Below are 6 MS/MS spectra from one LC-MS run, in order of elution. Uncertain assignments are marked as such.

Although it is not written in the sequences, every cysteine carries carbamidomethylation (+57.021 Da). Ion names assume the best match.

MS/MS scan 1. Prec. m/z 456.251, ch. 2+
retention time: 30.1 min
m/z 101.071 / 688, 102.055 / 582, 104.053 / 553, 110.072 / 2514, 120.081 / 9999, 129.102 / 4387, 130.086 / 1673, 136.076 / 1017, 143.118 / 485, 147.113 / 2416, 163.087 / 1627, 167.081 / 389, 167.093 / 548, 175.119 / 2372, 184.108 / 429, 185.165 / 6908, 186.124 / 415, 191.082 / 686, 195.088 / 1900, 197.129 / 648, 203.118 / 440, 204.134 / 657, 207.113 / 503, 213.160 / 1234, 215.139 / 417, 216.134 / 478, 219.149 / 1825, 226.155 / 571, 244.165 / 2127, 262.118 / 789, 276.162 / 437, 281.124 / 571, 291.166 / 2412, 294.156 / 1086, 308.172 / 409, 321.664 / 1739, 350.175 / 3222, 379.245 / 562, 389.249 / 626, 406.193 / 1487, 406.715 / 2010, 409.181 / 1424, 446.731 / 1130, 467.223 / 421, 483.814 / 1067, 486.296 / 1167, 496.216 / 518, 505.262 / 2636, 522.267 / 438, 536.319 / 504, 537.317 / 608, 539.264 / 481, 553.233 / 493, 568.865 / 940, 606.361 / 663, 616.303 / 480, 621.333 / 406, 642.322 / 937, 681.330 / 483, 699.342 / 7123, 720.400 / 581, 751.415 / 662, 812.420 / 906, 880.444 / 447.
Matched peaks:
147.113 y_1
204.134 y_2
642.322 y_6
321.664 y_6++
699.342 y_7
350.175 y_7++
812.420 y_8
406.715 y_8++
213.160 b_2
129.102 y_1-H2O
130.086 y_1-NH3
186.124 y_2-H2O
185.165 a_2
120.081 imm. F
136.076 imm. Y
Candidate: VLGYGAFGK
Posterior probability: 0.45

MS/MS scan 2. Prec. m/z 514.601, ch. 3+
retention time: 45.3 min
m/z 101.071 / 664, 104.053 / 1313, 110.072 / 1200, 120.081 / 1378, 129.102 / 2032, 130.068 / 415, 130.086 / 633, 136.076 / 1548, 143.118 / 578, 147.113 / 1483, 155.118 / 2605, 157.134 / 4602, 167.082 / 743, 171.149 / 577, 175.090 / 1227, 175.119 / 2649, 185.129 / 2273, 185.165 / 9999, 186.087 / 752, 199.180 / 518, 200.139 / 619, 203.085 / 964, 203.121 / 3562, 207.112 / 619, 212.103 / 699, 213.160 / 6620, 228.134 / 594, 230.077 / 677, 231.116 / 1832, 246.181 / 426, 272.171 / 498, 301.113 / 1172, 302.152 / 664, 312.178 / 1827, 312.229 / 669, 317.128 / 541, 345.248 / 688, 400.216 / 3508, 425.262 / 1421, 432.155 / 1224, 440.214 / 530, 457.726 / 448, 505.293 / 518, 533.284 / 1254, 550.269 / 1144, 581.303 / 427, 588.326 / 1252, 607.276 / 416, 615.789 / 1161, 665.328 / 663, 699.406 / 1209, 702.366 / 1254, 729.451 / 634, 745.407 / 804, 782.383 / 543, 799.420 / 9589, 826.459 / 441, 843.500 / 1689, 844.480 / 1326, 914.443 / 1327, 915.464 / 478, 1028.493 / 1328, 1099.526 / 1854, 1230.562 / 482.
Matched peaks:
175.119 y_1
312.178 y_2
425.262 y_3
588.326 y_4
702.366 y_5
799.420 y_6
400.216 y_6++
914.443 y_7
457.726 y_7++
1028.493 y_8
1099.526 y_9
550.269 y_9++
1230.562 y_10
615.789 y_10++
665.328 y_11++
213.160 b_2
312.229 b_3
607.276 y_10-NH3++
185.165 a_2
175.090 internal MA-CO
186.087 internal AN
203.085 internal MA
203.121 internal VM-CO
212.103 internal PN
230.077 internal ND
231.116 internal VM
301.113 internal AND
302.152 internal VMA
317.128 internal MAN
432.155 internal MAND
104.053 imm. M
110.072 imm. H
136.076 imm. Y
Candidate: VLVMANDPNYLHR
Posterior probability: 0.99

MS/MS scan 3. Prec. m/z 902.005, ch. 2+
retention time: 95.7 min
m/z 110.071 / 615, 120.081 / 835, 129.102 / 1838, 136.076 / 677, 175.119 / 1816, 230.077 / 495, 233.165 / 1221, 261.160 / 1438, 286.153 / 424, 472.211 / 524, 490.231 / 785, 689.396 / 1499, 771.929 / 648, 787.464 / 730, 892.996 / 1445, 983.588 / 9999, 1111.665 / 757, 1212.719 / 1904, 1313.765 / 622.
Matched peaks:
175.119 y_1
787.464 y_7
983.588 y_9
1111.665 y_10
1212.719 y_11
1313.765 y_12
771.929 y_14++
261.160 b_2
490.231 b_4
286.153 y_2-H2O
472.211 b_4-H2O
233.165 a_2
892.996 precursor-H2O++
230.077 internal ND
120.081 imm. F
Candidate: FLNDTTKPVGLLLSER
Posterior probability: 0.90

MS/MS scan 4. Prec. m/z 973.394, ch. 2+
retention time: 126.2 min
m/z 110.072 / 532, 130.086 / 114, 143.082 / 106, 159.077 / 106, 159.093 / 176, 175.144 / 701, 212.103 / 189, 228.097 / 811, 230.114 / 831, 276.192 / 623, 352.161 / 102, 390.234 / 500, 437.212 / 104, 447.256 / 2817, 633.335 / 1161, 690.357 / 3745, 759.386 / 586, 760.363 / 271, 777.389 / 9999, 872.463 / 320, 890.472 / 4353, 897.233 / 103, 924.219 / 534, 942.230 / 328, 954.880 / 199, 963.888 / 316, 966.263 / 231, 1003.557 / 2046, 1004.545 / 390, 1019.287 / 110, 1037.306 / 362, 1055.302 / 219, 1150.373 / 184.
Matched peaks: -
Candidate: unknown

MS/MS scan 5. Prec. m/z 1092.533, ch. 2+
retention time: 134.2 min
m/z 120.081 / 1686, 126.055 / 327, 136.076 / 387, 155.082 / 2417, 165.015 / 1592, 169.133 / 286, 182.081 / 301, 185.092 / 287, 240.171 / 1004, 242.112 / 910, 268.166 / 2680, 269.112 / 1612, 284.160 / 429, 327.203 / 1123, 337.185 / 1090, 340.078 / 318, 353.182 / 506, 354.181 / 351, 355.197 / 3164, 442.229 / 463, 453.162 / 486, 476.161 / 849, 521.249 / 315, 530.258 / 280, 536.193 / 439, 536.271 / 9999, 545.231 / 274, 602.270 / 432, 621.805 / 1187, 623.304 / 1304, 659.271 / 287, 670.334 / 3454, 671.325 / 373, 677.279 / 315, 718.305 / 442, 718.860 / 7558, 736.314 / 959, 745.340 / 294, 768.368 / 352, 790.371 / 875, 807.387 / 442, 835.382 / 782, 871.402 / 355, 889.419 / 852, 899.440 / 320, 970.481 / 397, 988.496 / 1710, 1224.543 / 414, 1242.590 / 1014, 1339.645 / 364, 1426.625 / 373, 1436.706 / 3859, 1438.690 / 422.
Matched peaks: -
Candidate: no reliable match

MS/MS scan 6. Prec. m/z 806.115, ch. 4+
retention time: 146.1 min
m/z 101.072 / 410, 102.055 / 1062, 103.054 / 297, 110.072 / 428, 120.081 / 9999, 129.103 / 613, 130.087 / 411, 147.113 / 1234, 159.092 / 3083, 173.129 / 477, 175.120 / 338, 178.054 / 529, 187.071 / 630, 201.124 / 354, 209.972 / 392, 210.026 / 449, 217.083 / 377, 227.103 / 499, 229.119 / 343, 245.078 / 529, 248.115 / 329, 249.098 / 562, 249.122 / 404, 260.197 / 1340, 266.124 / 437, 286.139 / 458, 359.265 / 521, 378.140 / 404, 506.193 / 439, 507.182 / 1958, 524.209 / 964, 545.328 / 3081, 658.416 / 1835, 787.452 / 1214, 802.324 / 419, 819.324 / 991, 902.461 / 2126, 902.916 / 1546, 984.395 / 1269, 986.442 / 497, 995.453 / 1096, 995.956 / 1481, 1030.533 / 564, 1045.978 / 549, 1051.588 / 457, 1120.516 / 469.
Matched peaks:
147.113 y_1
260.197 y_2
359.265 y_3
545.328 y_5
658.416 y_6
787.452 y_7
1030.533 y_10
995.453 y_18++
1045.978 y_19++
266.124 b_2
524.209 b_4
984.395 b_8
129.103 y_1-H2O
130.087 y_1-NH3
986.442 y_18-H2O++
248.115 b_2-H2O
249.098 b_2-NH3
378.140 b_3-NH3
506.193 b_4-H2O
507.182 b_4-NH3
819.324 b_7-H2O
101.072 a_1
187.071 internal DA
201.124 internal EV-CO
217.083 internal ES
227.103 internal EP
229.119 internal EV
245.078 internal DE
249.122 internal FT
286.139 internal GEV
102.055 imm. E
110.072 imm. H
120.081 imm. F
159.092 imm. W
995.956 y_18++ 13C
Candidate: QHEEPESFFTWFTDHSDAGADELGEVIK
Posterior probability: 0.90

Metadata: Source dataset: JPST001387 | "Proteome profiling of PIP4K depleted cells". The analysed material came from Homo sapiens. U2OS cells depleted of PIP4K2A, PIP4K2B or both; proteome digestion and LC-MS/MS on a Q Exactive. Sample details: strain: U2OS; material: cells. The protease used was trypsin. MS instrument: Q Exactive.